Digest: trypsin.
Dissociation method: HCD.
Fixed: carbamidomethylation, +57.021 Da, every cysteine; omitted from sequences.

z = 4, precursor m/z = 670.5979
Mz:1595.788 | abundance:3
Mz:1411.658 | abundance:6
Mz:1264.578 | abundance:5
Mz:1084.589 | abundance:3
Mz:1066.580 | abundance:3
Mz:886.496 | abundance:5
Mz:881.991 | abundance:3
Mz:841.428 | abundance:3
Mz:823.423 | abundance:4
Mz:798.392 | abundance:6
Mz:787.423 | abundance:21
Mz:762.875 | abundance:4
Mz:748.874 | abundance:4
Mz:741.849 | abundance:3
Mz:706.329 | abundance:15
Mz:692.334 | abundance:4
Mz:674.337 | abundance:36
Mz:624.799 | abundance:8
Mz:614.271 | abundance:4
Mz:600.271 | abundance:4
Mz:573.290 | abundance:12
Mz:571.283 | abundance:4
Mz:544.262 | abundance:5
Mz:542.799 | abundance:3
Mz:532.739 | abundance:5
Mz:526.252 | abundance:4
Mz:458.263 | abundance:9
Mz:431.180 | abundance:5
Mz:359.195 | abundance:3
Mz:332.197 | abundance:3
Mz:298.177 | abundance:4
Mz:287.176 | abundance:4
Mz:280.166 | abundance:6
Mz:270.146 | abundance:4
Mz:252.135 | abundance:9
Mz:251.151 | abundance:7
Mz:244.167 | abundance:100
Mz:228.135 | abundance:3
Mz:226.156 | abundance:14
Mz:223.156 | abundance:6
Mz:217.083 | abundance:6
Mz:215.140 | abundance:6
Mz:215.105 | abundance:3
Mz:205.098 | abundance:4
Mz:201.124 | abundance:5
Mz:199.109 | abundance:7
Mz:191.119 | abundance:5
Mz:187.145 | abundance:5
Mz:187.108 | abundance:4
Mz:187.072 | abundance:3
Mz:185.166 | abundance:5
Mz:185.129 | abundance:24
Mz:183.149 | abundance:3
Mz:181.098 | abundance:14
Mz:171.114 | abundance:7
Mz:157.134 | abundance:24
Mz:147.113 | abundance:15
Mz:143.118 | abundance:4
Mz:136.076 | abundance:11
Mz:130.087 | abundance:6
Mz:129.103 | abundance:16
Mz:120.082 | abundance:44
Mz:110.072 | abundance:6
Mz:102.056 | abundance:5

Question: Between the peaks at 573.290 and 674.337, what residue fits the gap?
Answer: A gap of 101.047 fits threonine (T), residue mass 101.048.

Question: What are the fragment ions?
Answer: 147.11 -> y1, 244.17 -> y2, 359.20 -> y3, 458.26 -> y4, 573.29 -> y5, 674.34 -> y6, 787.42 -> y7, 886.50 -> y8, 1084.59 -> y10, 542.80 -> y10^2+, 185.13 -> b2, 332.20 -> b3, 624.80 -> b12^2+, 1411.66 -> b13, 706.33 -> b13^2+, 762.88 -> b14^2+, 1595.79 -> b15, 798.39 -> b15^2+, 129.10 -> y1-H2O, 130.09 -> y1-NH3, 226.16 -> y2-H2O, 1066.58 -> y10-H2O, 157.13 -> a2, 171.11 -> internal PT-CO, 181.10 -> internal PT-H2O, 187.07 -> internal GE, 187.11 -> internal DV-CO, 187.15 -> internal LT-CO, 199.11 -> internal PT, 201.12 -> internal TV, 205.10 -> internal FG, 215.11 -> internal DV, 215.14 -> internal LT, 217.08 -> internal TD, 252.14 -> internal APT-H2O, 270.15 -> internal APT, 280.17 -> internal PTV-H2O, 298.18 -> internal PTV, 431.18 -> internal TDVD, 102.06 -> immonium E, 120.08 -> immonium F, 136.08 -> immonium Y

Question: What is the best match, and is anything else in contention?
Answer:
  IAFGGETDEATRYIAPTVLTDVDPK - 99%